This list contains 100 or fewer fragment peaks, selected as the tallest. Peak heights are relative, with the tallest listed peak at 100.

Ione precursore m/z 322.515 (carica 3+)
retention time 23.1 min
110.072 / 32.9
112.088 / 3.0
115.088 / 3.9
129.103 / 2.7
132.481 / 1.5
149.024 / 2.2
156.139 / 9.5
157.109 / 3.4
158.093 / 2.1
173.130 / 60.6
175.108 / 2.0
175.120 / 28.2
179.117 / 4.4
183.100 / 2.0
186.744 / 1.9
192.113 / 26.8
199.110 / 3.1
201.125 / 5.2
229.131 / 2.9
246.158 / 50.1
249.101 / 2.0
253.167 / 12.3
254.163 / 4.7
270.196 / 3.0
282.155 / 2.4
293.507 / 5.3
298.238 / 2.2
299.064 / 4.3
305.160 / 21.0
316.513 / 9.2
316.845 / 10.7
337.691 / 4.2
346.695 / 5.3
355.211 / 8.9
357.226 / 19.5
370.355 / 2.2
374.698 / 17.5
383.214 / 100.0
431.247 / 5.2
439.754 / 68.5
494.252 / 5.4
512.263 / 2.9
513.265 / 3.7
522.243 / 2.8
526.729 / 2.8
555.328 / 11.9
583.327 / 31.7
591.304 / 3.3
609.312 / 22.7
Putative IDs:
- SLRPEHAR [99%]
Mods: none; Formula: C40H68N16O12; Calculated monoisotopic mass: 964.5203 Da; Explained intensity: 86%; Protein: Protein farnesyltransferase subunit beta (FNTB, P49356); Taxon: Homo sapiens; Precursor neutral mass: 964.523 Da; Stretches of unproven order: none
Peaks accounted for: y3 at 383.21, y7^2 at 439.75, a2 at 173.13, y2 at 246.16, H immonium at 110.07, b5 at 583.33, y1 at 175.12, y3^2 at 192.11, y5 at 609.31, y5^2 at 305.16, b3 at 357.23, y6-NH3^2 at 374.70, a5 at 555.33, precursor-H2O^3 13C at 316.85, precursor-H2O^3 at 316.51, y4-H2O at 494.25, y7^3 at 293.51, b2 at 201.13, int RP at 254.16, b3^2 at 179.12, y1-H2O at 157.11, y5-H2O at 591.30, R-NH3 immonium at 112.09, int LR at 270.20, y4 at 512.26, y2-NH3 at 229.13, y1-NH3 at 158.09

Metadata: The sample was obtained from Homo sapiens. The experiment used HCD for fragmentation.